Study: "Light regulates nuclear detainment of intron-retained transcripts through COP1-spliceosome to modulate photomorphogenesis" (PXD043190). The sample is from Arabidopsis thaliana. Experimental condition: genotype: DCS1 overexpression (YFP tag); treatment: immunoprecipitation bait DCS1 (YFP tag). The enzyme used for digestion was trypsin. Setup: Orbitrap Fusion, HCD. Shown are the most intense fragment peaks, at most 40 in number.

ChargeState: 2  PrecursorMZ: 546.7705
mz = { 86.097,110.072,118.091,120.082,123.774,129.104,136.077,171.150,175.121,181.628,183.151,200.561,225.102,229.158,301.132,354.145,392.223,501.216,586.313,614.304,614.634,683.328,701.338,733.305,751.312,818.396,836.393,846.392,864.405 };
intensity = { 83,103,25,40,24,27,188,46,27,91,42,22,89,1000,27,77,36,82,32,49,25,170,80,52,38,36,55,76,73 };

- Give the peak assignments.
  y2 = 229.158, y3 = 392.223, b2 = 225.102, b3 = 354.145, b4 = 501.216, b5 = 614.304, b6 = 701.338, b7 = 864.405, b6-H2O = 683.328, b7-H2O = 846.392, L/I immonium = 86.097, H immonium = 110.072, F immonium = 120.082, Y immonium = 136.077

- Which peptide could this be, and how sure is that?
  HSEFISYPI, 0.99

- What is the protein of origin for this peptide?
  Heat shock protein 90-1 (HSP90-1, P27323), residues 198 to 206; it is shared, with other genes numbering 15.

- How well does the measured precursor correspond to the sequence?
  Calculated m/z 546.7717 implies an error of -2.1 ppm.

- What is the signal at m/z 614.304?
  Ion b5 is the peak at m/z 614.304: the first 5 residues (HSEFI), charge 1+.